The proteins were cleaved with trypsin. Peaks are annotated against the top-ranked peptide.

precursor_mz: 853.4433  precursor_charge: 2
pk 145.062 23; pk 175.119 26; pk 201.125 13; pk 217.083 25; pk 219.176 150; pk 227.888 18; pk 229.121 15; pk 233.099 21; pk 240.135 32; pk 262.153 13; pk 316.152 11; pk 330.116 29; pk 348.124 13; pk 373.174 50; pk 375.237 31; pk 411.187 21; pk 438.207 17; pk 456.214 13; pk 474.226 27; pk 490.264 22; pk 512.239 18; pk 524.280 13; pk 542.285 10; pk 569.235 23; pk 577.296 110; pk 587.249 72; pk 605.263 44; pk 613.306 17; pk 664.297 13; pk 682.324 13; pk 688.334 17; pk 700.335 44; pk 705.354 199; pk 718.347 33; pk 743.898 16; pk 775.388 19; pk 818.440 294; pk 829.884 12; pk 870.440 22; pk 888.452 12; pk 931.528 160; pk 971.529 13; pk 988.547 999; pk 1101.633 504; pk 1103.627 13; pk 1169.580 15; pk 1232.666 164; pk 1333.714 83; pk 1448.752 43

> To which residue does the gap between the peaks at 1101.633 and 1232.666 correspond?
Gap: 131.033 | Match: methionine (M) | Residue mass: 131.040

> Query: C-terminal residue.
Arginine (R)

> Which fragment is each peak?
m/z 175.12: y1
m/z 262.15: y2
m/z 375.24: y3
m/z 490.26: y4
m/z 577.30: y5
m/z 705.35: y6
m/z 818.44: y7
m/z 931.53: y8
m/z 988.55: y9
m/z 1101.63: y10
m/z 1232.67: y11
m/z 1333.71: y12
m/z 1448.75: y13
m/z 145.06: b2
m/z 373.17: b4
m/z 474.23: b5
m/z 605.26: b6
m/z 718.35: b7
m/z 888.45: b9
m/z 688.33: y6-NH3
m/z 971.53: y9-NH3
m/z 240.14: b3-H2O
m/z 456.21: b5-H2O
m/z 587.25: b6-H2O
m/z 700.34: b7-H2O
m/z 870.44: b9-H2O
m/z 201.13: SL internal
m/z 217.08: DT internal
m/z 229.12: LD internal
m/z 233.10: TM internal
m/z 316.15: SLD internal
m/z 330.12: DTM-H2O internal
m/z 348.12: DTM internal

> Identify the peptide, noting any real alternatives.
GSLDTMLGLLQSDLSR, 0.99

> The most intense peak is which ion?
m/z 988.547 corresponds to y9, i.e. the last 9 residues (GLLQSDLSR), charge 1+.

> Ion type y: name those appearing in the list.
y1, y2, y3, y4, y5, y6, y7, y8, y9, y10, y11, y12 and y13.